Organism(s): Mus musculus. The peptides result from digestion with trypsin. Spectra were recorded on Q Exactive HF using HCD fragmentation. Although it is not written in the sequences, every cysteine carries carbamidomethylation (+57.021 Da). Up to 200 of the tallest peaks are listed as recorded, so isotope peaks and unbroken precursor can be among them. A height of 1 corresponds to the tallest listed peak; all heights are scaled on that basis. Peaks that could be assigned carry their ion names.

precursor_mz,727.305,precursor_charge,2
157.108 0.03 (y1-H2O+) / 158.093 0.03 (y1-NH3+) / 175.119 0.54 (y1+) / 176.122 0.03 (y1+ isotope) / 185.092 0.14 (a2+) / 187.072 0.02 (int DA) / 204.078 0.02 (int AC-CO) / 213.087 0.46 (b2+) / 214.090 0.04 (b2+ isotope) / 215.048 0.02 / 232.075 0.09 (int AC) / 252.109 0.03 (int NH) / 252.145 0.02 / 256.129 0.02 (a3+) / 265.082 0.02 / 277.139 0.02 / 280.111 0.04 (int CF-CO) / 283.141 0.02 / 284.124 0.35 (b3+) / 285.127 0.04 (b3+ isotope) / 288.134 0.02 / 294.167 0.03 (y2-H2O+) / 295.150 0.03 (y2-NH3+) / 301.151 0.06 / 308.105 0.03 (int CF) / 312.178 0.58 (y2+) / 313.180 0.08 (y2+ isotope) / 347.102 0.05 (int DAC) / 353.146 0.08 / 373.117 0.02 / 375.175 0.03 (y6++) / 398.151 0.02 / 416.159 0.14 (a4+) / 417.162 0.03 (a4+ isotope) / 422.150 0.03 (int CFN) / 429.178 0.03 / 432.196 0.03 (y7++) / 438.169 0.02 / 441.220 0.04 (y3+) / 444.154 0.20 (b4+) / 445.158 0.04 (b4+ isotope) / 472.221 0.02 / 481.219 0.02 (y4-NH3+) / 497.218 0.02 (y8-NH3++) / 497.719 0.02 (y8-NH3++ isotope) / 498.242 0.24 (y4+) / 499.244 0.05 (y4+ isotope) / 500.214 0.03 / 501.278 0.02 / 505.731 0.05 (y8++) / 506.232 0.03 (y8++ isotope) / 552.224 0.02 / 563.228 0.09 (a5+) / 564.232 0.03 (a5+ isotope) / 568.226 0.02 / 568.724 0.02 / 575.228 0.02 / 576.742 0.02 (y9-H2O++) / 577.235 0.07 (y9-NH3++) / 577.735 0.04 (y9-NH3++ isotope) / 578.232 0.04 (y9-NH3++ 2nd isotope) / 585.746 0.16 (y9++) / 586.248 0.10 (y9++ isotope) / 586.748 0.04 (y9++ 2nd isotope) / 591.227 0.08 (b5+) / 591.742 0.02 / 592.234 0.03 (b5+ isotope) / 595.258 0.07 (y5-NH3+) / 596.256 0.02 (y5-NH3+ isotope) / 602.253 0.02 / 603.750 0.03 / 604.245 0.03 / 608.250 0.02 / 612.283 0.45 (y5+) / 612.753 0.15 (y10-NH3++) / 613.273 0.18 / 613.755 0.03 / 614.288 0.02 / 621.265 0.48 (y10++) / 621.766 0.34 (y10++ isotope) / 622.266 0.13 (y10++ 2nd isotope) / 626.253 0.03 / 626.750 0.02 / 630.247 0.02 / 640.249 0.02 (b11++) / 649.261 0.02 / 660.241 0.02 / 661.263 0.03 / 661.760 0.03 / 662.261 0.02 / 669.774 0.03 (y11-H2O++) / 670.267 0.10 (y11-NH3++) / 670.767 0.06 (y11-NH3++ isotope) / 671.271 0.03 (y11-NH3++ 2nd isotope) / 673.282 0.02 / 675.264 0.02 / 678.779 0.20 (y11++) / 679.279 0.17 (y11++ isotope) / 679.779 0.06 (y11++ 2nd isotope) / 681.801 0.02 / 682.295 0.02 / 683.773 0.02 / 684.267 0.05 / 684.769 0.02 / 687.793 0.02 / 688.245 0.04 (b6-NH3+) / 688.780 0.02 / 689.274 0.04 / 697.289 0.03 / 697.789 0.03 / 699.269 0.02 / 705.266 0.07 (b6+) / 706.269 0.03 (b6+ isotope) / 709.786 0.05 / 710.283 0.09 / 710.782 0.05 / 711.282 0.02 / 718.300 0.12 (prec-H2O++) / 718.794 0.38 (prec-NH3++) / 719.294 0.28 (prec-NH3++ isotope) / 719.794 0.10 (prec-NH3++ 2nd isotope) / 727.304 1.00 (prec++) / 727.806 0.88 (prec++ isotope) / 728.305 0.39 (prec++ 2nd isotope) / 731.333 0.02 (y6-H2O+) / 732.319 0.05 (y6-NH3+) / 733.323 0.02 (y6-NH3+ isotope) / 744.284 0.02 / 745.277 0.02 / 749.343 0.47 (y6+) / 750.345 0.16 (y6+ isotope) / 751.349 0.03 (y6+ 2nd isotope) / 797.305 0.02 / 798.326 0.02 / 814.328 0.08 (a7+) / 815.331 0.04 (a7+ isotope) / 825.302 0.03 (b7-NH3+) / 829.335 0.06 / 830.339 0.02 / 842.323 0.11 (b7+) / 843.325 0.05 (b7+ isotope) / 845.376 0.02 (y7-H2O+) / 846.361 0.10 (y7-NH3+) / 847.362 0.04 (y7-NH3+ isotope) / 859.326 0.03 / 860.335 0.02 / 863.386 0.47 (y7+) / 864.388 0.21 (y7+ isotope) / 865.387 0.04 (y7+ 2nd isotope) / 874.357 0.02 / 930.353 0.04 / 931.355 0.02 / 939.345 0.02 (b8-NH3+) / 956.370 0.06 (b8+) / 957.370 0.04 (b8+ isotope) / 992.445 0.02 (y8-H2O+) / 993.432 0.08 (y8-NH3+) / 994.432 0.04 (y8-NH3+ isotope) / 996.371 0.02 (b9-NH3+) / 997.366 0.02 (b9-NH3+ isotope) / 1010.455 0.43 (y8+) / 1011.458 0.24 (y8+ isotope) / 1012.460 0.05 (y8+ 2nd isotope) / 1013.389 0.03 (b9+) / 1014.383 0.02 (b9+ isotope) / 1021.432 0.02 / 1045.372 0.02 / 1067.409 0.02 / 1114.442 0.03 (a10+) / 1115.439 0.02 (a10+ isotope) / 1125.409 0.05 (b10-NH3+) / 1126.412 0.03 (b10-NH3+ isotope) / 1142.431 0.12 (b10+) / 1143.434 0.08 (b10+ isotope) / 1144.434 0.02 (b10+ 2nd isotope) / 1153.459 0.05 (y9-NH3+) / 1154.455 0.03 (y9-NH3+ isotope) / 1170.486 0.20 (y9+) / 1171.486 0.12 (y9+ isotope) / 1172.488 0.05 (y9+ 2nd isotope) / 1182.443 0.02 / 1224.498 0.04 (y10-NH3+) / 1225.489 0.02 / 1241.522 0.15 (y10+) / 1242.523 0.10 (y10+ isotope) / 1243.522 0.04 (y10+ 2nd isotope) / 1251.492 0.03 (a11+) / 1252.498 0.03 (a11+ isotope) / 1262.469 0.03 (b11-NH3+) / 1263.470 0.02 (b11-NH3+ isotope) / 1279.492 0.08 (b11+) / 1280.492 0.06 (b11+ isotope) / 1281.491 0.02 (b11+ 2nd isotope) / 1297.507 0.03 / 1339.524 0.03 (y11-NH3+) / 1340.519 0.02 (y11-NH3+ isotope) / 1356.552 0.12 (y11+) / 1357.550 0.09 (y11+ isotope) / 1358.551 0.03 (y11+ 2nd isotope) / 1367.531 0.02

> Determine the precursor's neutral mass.
Evaluating 2 × (m/z − 1.00728) gives 1452.595 Da.

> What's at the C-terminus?
Arginine, i.e. R.

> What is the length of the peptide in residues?
12 residues.

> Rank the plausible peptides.
PDACFNHNGEHR
Conf.: 0.99

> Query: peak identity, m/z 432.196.
The m/z 432.196 peak is y7++, meaning the last 7 residues (NHNGEHR), charge 2+.